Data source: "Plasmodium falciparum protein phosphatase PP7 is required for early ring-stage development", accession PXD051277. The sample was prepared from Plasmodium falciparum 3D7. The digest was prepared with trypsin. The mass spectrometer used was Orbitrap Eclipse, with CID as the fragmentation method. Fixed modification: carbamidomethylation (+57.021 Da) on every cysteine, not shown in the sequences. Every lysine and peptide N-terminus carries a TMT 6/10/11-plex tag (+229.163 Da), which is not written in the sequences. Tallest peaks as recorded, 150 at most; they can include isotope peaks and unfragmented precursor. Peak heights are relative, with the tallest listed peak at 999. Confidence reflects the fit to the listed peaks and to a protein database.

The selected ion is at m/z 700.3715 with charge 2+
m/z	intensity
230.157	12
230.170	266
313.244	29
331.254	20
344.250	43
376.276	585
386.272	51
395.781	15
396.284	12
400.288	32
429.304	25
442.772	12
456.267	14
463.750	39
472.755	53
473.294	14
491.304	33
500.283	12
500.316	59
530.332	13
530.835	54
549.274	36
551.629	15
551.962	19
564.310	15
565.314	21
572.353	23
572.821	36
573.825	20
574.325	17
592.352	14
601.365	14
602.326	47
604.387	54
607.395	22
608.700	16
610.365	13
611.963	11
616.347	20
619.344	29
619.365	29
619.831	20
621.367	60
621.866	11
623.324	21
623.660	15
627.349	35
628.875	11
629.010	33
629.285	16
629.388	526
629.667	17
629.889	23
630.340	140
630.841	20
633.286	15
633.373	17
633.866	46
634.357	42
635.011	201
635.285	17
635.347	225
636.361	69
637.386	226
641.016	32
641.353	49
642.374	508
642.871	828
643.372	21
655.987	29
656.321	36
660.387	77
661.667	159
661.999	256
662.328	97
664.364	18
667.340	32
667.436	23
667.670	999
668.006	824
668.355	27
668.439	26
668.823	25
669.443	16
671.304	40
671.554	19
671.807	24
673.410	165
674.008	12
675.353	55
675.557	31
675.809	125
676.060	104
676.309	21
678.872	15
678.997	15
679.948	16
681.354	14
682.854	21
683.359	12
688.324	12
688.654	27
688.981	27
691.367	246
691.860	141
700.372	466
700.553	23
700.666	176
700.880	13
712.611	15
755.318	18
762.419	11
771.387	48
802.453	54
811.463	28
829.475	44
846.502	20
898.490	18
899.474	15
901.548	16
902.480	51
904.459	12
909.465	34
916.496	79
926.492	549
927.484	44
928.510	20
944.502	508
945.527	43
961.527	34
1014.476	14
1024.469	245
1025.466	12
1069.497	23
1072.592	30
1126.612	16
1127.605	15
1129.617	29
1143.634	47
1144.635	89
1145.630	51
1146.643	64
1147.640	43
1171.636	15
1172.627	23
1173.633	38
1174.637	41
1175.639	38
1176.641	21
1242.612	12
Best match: RNES(+79.97)LDK (confident, 99%)
Elemental formula: C50[13C]8H101N14[15N]2O21P | Precursor mass error: +0.8 ppm | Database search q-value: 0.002 | Species: Plasmodium falciparum | Neutral mass: 1398.728 Da
Peak labels:
230.170,intact tag
376.276,y1
386.272,b1
463.750,b6-H3PO4^2
473.294,y2-H2O
491.304,y2
500.316,b2
601.365,a3
604.387,y3
673.410,y4-H3PO4
691.367,prec-H2O^2
691.860,prec-NH3^2
700.372,prec^2
700.880,prec^2 M+1
771.387,y4
802.453,y5-H3PO4
811.463,b5-H3PO4
916.496,y6-H3PO4
926.492,b6-H3PO4
1014.476,y6
1024.469,b6
1025.466,b6 M+1